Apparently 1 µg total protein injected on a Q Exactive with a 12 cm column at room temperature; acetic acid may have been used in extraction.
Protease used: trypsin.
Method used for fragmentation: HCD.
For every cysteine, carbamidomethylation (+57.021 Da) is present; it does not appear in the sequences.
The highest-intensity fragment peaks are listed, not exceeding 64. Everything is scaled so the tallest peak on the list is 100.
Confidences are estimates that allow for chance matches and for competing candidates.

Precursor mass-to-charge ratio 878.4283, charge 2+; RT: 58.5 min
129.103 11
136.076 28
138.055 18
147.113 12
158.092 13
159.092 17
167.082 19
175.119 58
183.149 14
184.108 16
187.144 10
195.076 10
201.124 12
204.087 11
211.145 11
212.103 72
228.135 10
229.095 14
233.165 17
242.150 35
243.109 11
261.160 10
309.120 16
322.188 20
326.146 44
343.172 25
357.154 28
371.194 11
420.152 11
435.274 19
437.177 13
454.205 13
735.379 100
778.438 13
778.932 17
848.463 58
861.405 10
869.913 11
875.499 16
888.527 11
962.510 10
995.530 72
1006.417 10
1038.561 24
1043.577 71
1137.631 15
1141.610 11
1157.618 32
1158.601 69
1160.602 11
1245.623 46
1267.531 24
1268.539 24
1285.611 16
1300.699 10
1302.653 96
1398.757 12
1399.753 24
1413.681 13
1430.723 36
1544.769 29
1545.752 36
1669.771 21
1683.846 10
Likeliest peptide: PNNQGSYFIGNEIFR (prob. 99%)
PTMs: none | Formula: C79H114N22O24 | Calculated monoisotopic mass: 1754.8376 Da | Error: +2.5 ppm | Explained intensity: 60% | Bonds covered: 11 of 14 | Stretches of unproven order: P1-N2, G10-E12
Assignments: y1 = 175.12, y2 = 322.19, y3 = 435.27, y6 = 735.38, y7 = 848.46, y8 = 995.53, y9 = 1158.60, y10 = 1245.62, y11 = 1302.65, y12 = 1430.72, y13 = 1544.77, b2 = 212.10, b3 = 326.15, b4 = 454.21, y1-NH3 = 158.09, y11-NH3 = 1285.61, y12-NH3 = 1413.68, b2-NH3 = 195.08, b3-NH3 = 309.12, b4-NH3 = 437.18, a2 = 184.11, parent-NH3^2+ = 869.91, NN internal = 229.10, FI-CO internal = 233.17, NQ internal = 243.11, FI internal = 261.16, NNQ internal = 357.15, imm(Y) = 136.08